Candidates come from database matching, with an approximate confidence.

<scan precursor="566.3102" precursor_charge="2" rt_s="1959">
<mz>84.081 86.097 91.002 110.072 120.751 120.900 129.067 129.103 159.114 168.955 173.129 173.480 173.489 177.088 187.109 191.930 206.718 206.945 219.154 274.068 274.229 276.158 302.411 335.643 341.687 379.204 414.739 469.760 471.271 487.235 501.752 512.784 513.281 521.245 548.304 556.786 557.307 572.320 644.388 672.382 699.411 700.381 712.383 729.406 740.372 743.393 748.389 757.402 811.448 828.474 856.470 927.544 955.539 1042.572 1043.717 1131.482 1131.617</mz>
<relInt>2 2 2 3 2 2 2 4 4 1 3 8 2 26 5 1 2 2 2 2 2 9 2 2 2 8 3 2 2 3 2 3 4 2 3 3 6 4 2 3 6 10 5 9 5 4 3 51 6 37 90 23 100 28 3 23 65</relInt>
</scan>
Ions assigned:
y2: 177.088
y3: 276.158
b4: 471.271
b5: 572.320
b6: 700.381
b7: 757.402
b7^2: 379.204
b8: 856.470
b9: 955.539
b10: 1042.572
b6-H2O^2: 341.687
b7-NH3: 740.372
b9-NH3^2: 469.760
b10-H2O^2: 512.784
b10-NH3^2: 513.281
a6: 672.382
a7: 729.406
a8: 828.474
a9: 927.544
prec-H2O^2: 557.307
prec: 1131.617
int. VS-CO: 159.114
int. VS: 187.109
imm(L/I): 86.097
Top hit: RLSNTQGVVSA
Est. probability: 0.99
Elemental formula: C46H82N16O17
Calculated mass: 1130.6044 Da
Intensity explained: 81%
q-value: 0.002
Protein: ATP synthase peripheral stalk subunit OSCP, mitochondrial (ATP5PO, P48047)
Protein positions: 117-127
Taxon: Homo sapiens

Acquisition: Organism(s): Homo sapiens. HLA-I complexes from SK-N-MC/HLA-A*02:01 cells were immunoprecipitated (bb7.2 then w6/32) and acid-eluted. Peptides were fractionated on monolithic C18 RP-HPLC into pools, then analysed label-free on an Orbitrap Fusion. Conditions of this sample: run type: fraction series; strain: SK-N-MC expressing HLA-A*02:01; material: cells; health: Ewing sarcoma; treatment: untreated; extract: HLA class I peptides (bb7.2 immunoprecipitation); fraction: 1. The peptides under study were measured in the absence of a protease digestion step. The experiment used Orbitrap Fusion as its mass spectrometer.